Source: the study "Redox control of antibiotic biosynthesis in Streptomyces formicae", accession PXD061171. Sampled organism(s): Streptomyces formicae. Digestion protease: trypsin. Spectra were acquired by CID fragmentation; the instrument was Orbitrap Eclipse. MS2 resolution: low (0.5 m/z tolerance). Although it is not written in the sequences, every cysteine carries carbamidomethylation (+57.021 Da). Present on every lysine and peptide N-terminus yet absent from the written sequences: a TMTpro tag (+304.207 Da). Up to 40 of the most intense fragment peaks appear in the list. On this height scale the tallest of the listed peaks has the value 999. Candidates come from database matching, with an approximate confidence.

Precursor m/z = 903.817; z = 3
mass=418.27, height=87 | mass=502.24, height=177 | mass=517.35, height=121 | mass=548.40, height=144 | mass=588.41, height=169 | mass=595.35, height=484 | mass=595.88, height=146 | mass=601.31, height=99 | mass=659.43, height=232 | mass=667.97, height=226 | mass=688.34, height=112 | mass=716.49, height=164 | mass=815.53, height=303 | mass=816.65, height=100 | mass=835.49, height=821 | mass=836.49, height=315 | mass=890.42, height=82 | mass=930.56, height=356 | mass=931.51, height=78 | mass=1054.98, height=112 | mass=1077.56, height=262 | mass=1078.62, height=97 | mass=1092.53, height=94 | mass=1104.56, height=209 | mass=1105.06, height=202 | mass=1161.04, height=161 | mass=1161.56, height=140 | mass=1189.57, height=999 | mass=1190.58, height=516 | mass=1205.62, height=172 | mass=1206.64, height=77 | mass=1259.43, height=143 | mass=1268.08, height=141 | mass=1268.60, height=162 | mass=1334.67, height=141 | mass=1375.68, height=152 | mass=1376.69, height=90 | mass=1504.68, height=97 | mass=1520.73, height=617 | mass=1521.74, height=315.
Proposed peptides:
1. LVAAGVDFQEGEPWAPHVIVDR | almost certain, 99%
Mods: only the fixed ones
Theoretical neutral mass: 2708.4247 Da
Intensity explained: 90%
Cleavages seen: 17 of 21
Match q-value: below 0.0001
Species: Streptomyces formicae
Observed mass: 2708.429 Da
Order not fixed by the main ion series: G11-E12, W14-A15, P16-H17, V20-D21
Marked peaks:
* 418.27 = b1
* 502.24 = y4
* 517.35 = b2
* 588.41 = b3
* 595.35 = y10 2+
* 601.31 = y5
* 659.43 = b4
* 667.97 = b10 2+
* 688.34 = y12 2+
* 716.49 = b5
* 815.53 = b6
* 816.65 = b6 iso1
* 835.49 = y7
* 836.49 = y7 iso1
* 890.42 = y15 2+
* 930.56 = b7
* 931.51 = b7 iso1
* 1054.98 = b17 2+
* 1077.56 = b8
* 1078.62 = b8 iso1
* 1092.53 = y9
* 1104.56 = b18 2+
* 1161.04 = b19 2+
* 1189.57 = y10
* 1190.58 = y10 iso1
* 1205.62 = b9
* 1206.64 = b9 iso1
* 1268.60 = b21 2+
* 1334.67 = b10
* 1375.68 = y12
* 1376.69 = y12 iso1
* 1504.68 = y13
* 1520.73 = b12
* 1521.74 = b12 iso1